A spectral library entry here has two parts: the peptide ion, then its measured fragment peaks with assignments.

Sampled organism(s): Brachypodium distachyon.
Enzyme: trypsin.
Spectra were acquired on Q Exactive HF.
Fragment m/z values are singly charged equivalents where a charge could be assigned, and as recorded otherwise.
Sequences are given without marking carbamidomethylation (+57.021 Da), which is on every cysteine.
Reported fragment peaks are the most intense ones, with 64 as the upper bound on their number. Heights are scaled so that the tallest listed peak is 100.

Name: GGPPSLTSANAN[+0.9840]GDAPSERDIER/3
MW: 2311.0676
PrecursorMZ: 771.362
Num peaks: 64
110.072 6
127.087 4 internal GP-28
129.102 35
136.076 10
147.113 4
155.082 3 internal GP
175.119 21 y1
185.092 5 internal PS
212.103 18 b3
216.098 12
221.103 3
242.186 10
249.098 6
249.160 4
267.109 6
277.156 5
281.125 5
282.145 4 internal PPS
287.136 4 y2-17
288.202 9
299.135 4
309.156 3 b4
350.135 5
364.236 5
370.283 4
378.177 5 b5-18
417.246 13 y3
477.319 3
491.260 9 b6-18
509.271 5 b6
634.330 7
652.366 9
701.664 3
725.424 6
730.653 4
772.965 16
773.359 3
794.363 6
857.401 7
931.418 6
954.458 3
963.550 10
985.579 7
1029.462 6
1072.538 80 y9
1078.493 4
1126.508 4
1165.512 3
1175.631 21
1190.564 8
1244.586 50 y11
1244.610 8
1359.617 8 y12
1430.651 4 y13
1615.730 9 y15
1702.757 26 y16
1785.796 4 y17-18
1803.813 54 y17
1916.895 13 y18
2003.932 20 y19
2082.961 9 y20-18
2100.978 81 y20
2180.011 9 y21-18
2198.032 100 y21
Certainty: very high

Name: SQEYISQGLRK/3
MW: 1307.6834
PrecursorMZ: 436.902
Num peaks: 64
110.072 18
112.088 4 imm(R-17)
115.087 3
120.081 15
129.102 44 y1-18
130.066 4
130.087 6 y1-17
132.081 4
136.076 31 imm(Y)
141.102 5
147.113 11 y1
155.081 4
157.134 7
158.061 6
158.092 8
159.092 16
159.113 4
173.129 9
175.119 42
181.061 11
183.113 3
185.092 3
185.129 4
201.124 4
215.140 4
216.098 18 b2
217.137 6
226.119 3
227.114 22
231.125 3
244.141 10
245.129 4
247.107 4
249.161 8
265.119 16
271.178 3
293.113 9
312.178 6
316.200 6
344.711 3 y6(2+)
345.224 7
432.261 4
473.323 20 y4
475.274 5
506.236 3
519.290 8
538.281 9
538.803 3
560.319 4
586.330 3
587.334 8
588.348 7
601.380 5 y5
625.310 7
631.393 33
671.389 5 y6-17
672.419 5
688.409 47 y6
700.425 5
705.371 6
745.417 3
801.493 9 y7
818.456 4
874.529 100
Certainty: very high

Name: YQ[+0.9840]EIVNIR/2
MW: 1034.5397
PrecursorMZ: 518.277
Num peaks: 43
110.072 1
119.049 4
120.081 3
129.103 3
136.076 100 imm(Y)
147.044 5
147.113 1
158.092 1 y1-17
167.055 1
175.119 12 y1
181.097 12
197.129 2
202.087 5
214.119 2 internal VN
215.139 2 internal EI-28
221.128 1
243.133 1 internal EI
247.108 2
258.077 1
265.118 42 a2
271.114 6
271.176 2 y2-17
275.103 3 b2-18
288.203 18 y2
292.129 8
293.112 21 b2
299.062 4
385.216 3 y3-17
402.246 10 y3
421.173 2
422.157 6 b3
433.208 2
484.288 1 y4-17
500.274 1
501.314 23 y4
614.396 23 y5
725.431 3 y6-18
726.422 2
743.438 72 y6
853.486 2
854.467 4 y7-18
855.460 5 y7-17
872.483 16 y7
Certainty: very high

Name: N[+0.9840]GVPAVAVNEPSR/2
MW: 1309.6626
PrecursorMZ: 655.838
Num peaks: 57
110.072 14
112.087 3 imm(R-17)
115.088 4
120.081 7
129.103 24
130.086 3
136.076 11
141.102 30 internal PA-28
143.118 7 internal AV-28
145.097 3
147.113 10
157.109 2 y1-18
158.093 3 y1-17
161.011 2
161.092 7
169.097 74 internal PA
171.112 3 internal AV
173.056 7 b2
173.092 2
175.120 21 y1
189.087 5
199.180 3
214.850 54
226.118 3
227.102 7 internal EP
228.613 2
238.634 3
242.151 3 internal AVA
244.129 14 a3
268.166 32 internal VPA
272.124 6 b3
284.161 7
287.096 2
302.171 4
311.210 5
312.178 9
339.203 32 internal PAVA
341.185 2
345.050 3
359.204 25 y3
396.186 3
438.272 4 internal PAVAV
440.214 9 b5
488.239 3
539.275 3
602.288 35 y5
701.356 33 y6
711.451 3
716.368 3
740.351 3
772.395 84 y7
871.464 54 y8
942.500 19 y9
943.485 7
965.515 3
1039.552 100 y10
1083.515 4
Certainty: very high